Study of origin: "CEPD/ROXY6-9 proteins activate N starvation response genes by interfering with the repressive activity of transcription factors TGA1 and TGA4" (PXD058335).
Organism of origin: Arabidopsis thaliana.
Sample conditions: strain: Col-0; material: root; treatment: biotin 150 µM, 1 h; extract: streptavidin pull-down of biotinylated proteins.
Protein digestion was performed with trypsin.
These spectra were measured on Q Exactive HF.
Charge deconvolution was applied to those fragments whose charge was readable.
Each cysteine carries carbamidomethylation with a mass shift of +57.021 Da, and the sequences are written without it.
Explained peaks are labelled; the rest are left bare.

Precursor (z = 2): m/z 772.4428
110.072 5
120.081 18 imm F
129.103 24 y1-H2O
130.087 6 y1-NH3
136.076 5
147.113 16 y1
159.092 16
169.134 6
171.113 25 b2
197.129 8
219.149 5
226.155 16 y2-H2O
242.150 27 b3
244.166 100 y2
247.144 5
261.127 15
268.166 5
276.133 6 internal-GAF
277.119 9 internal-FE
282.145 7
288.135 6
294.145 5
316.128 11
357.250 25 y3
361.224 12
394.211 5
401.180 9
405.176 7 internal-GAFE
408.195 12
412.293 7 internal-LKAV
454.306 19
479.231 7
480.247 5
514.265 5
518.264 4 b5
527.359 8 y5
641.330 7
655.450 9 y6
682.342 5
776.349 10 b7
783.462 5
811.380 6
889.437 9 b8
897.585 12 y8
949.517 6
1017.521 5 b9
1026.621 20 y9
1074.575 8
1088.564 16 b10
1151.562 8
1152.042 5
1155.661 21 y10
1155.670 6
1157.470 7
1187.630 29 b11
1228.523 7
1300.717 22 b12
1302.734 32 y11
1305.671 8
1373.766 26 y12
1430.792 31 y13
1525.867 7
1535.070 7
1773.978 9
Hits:
- IGAFEEELKAVLPK 99%
Chemical formula: C72H118N16O21 | Intensity explained: 66% | Bonds covered: 13 of 13 | Order taken from the database: none